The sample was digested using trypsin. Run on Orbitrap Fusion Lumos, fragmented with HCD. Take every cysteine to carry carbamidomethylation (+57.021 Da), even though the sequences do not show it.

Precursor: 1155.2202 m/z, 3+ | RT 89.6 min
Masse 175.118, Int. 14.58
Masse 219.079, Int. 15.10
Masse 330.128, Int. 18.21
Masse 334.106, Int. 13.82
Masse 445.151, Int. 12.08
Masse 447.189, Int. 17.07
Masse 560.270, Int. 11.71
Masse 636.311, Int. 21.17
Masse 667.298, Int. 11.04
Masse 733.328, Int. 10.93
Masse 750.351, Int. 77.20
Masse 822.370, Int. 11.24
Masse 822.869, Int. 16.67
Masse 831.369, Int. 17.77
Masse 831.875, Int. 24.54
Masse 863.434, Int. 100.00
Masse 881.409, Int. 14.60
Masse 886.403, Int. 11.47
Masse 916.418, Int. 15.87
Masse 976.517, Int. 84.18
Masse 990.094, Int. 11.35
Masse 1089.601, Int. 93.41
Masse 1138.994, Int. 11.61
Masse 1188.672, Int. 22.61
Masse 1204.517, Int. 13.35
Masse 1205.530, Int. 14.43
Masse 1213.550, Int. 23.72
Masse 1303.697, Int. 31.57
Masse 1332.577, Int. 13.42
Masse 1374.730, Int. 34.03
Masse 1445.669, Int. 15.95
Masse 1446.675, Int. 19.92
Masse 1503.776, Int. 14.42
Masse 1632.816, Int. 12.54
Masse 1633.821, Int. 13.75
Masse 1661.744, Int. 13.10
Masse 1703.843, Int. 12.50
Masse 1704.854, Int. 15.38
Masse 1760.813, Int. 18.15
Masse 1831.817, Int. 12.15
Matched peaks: 175.118 y1, 636.311 y5, 750.351 y6, 863.434 y7, 976.517 y8, 1089.601 y9, 1188.672 y10, 1303.697 y11, 1374.730 y12, 1503.776 y13, 1632.816 y14, 1703.843 y15, 219.079 b2, 334.106 b3, 447.189 b4, 560.270 b5, 1204.517 b11, 1332.577 b12, 1445.669 b13, 1661.744 b15, 831.369 b15^2, 1760.813 b16, 1831.817 b17, 916.418 b17^2, 733.328 y6-NH3, 822.370 b15-H2O^2, 822.869 b15-NH3^2, 330.128 AEE internal, 445.151 EEAD internal, 831.875 b15^2 isotope, 1205.530 b11 isotope, 1446.675 b13 isotope, 1633.821 y14 isotope, 1704.854 y15 isotope
Assignment: M[Oxidation]ADLLDATHGYQLTDVAEEADVLLLNTCSIR (99%)
Mods: oxidation on M1
Chemical formula: C147H239N39O53S2
Calculated monoisotopic mass: 3462.6647 Da
Precursor error: -7.5 ppm
Intensity explained: 91%
Bonds covered: 20 of 30
Measured neutral mass: 3462.639 Da
Residues the ladder does not order: M1-A2, D6-Y11, T14-D15, T27-I30